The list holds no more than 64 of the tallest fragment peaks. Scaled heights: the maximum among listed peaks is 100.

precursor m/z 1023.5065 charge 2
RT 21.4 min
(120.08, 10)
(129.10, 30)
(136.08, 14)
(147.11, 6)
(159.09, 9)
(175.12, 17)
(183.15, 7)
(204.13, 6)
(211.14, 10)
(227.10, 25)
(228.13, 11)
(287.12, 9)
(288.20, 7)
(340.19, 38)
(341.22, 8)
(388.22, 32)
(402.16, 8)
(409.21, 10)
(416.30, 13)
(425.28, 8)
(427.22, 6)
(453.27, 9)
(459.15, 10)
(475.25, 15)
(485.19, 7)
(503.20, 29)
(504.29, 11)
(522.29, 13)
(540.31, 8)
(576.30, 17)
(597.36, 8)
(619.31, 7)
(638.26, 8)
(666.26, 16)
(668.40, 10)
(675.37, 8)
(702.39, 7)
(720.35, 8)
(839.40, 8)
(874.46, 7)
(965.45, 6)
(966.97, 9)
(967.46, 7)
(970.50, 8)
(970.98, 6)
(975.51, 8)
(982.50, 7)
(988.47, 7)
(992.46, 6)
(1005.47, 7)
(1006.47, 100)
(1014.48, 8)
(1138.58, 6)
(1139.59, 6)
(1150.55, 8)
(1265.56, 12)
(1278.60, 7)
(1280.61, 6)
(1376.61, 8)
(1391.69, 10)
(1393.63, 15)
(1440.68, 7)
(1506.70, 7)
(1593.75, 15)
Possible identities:
1. IPEISIQDM[Oxidation]T[Formyl]AQVTSPSGK, probability 85%
Modified residues: oxidation on M9 and formylation on T10
Molecular formula: C86H144N22O33S
Monoisotopic mass: 2044.9987 Da
Mass error: -0.1 ppm
Bonds covered: 15 of 18
Protein match: Filamin-A (Flna, Q8BTM8)
Location: 2166-2184
Measured neutral mass: 2044.998 Da
Explained peaks: 129.10: y1-H2O, 147.11: y1, 183.15: a2, 204.13: y2, 211.14: b2, 340.19: b3, 388.22: y4, 427.22: int. PEIS, 453.27: b4, 475.25: y5, 522.29: b5-H2O, 540.31: b5, 576.30: y6, 675.37: y7, 874.46: y9, 966.97: y18 2+, 1150.55: y11, 1265.56: y12, 1376.61: y13-NH3, 1393.63: y13, 1506.70: y14, 1593.75: y15

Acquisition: Material from Mus musculus was analysed. Experimental condition: material: bone marrow-derived macrophages; genotype: wild type; treatment: LPS plus ATP; dose: LPS 500 ng/mL, ATP 5 mM; extract: anti-ASC immunoprecipitation. Enzymatic digestion was performed using trypsin. Instrument used: Q Exactive HF. Fragmentation used: HCD.